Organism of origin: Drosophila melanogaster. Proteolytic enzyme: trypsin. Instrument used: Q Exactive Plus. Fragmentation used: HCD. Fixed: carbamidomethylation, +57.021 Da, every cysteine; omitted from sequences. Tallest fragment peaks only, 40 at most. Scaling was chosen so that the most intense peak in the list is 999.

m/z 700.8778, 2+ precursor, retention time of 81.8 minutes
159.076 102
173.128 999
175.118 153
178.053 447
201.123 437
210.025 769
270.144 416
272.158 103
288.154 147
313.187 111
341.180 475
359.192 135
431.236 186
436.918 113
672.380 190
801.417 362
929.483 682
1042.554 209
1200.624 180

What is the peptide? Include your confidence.
1. SLSAIQEQLQQR [very high]

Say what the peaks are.
175.12 y1 | 431.24 y3 | 672.38 y5 | 801.42 y6 | 929.48 y7 | 1042.55 y8 | 1200.62 y10 | 201.12 b2 | 288.15 b3 | 359.19 b4 | 270.14 b3-H2O | 341.18 b4-H2O | 173.13 a2 | 159.08 int(SA) | 272.16 int(LSA) | 313.19 int(AIQ)